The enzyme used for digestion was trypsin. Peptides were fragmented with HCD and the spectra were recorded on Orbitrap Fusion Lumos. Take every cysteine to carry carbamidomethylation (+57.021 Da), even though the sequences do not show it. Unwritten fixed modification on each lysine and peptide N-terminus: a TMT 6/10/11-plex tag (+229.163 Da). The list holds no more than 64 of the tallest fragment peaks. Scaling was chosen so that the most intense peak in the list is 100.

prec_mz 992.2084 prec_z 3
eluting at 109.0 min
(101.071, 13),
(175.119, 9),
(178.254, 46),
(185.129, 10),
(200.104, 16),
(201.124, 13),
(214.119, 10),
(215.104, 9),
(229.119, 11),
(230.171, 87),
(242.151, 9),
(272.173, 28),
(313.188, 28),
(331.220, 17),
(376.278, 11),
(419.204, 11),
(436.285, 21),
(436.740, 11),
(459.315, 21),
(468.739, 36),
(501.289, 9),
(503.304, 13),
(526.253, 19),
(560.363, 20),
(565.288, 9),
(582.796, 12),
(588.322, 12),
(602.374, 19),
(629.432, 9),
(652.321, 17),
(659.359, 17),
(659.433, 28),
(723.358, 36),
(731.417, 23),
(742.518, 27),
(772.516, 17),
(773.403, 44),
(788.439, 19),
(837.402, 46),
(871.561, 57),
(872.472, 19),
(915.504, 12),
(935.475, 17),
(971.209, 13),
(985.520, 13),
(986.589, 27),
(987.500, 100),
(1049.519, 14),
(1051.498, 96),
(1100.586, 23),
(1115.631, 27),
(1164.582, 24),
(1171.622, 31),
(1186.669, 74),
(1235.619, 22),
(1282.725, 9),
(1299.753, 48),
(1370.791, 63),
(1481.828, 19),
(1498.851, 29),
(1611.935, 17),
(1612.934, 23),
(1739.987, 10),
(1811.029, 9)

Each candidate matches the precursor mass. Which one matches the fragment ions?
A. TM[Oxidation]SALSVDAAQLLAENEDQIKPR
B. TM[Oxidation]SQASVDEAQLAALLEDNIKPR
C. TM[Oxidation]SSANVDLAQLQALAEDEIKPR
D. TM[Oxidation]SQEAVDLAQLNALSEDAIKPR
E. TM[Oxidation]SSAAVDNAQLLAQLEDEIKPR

C: TM[Oxidation]SSANVDLAQLQALAEDEIKPR.

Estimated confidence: 99%
Labelled peaks:
| m/z | ion |
|---|---|
| 987.500 | b8-CH4SO |
| 1051.498 | b8 |
| 230.171 | whole tag |
| 1186.669 | y8 |
| 1370.791 | y10 |
| 871.561 | y5 |
| 1299.753 | y9 |
| 837.402 | b6 |
| 773.403 | b6-CH4SO |
| 723.358 | b5 |
| 1171.622 | b10-CH4SO |
| 1498.851 | y11 |
| 313.188 | internal-LAQ |
| 272.173 | y2 |
| 986.589 | y6 |
| 1115.631 | y7 |
| 742.518 | y4 |
| 1164.582 | b9 |
| 1100.586 | b9-CH4SO |
| 1612.934 | y12 isotope |
| 1235.619 | b10 |
| 436.285 | y5++ |
| 872.472 | b7-CH4SO |
| 1481.828 | y11-NH3 |
| 1611.935 | y12 |
| 659.359 | b5-CH4SO |
| 652.321 | b4 |
| 331.220 | b1 |
| 200.104 | internal-AQ |
| 101.071 | imm. Q |
| 201.124 | internal-DL-CO |
| 588.322 | b4-CH4SO |
| 229.119 | internal-DL |
| 214.119 | internal-NV |
| 185.129 | internal-LA |
| 1739.987 | y13 |
| 629.432 | y3 |
| 215.104 | internal-VD |
| 175.119 | y1 |
| 565.288 | b3 |
| 1811.029 | y14 |
| 501.289 | b3-CH4SO |
| 242.151 | internal-QL |
| 1282.725 | y9-NH3 |